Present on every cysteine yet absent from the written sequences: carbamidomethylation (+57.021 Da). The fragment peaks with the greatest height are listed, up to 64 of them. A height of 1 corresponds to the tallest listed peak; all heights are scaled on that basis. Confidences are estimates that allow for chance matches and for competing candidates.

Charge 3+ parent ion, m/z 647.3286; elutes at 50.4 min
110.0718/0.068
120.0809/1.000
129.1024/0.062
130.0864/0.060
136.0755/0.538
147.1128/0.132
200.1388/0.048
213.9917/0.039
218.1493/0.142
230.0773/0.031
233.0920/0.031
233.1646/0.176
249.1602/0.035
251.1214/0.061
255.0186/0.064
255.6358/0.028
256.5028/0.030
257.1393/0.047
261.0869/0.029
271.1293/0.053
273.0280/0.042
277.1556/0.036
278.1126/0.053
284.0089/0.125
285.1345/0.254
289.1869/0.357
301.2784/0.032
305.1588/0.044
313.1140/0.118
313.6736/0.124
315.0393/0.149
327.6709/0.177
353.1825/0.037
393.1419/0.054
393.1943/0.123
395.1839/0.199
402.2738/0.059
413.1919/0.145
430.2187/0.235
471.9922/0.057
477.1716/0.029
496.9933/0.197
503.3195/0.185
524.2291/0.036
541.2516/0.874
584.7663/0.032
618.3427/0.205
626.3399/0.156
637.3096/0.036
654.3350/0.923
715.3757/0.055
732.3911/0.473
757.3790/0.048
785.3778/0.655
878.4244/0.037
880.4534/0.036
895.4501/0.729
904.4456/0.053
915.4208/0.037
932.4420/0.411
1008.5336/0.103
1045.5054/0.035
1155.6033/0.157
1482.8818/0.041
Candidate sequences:
  HFQQIMFIYNDTIAAK (0.99)
Formula: C90H134N22O24S
Cleavages seen: 14 of 15
Protein: Syntaxin-19 (STX19, Q8N4C7)
Location: 143-158
What each peak is:
120.08,imm(F)
654.34,b5
541.25,b4
895.45,y8
785.38,b6
136.08,imm(Y)
732.39,y7
932.44,b7
289.19,y3
285.13,b2
618.34,y6
395.18,b3-H2O
503.32,y5
327.67,b5²⁺
1155.60,y10
626.34,a5
413.19,b3
218.15,y2
147.11,y1
393.19,b6²⁺
1008.53,y9
110.07,imm(H)
129.10,y1-H2O
130.09,y1-NH3
402.27,y4
393.14,int(YND)
271.13,b4²⁺
904.45,a7
278.11,int(YN)
757.38,a6
200.14,y2-H2O
257.14,a2
878.42,y8-NH3
915.42,b7-NH3
637.31,b5-NH3
277.16,int(IY)
524.23,b4-NH3
249.16,int(IY-CO)
230.08,int(ND)

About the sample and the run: Material from Homo sapiens was analysed. enzyme=trypsin. Note that fragmentation was by HCD.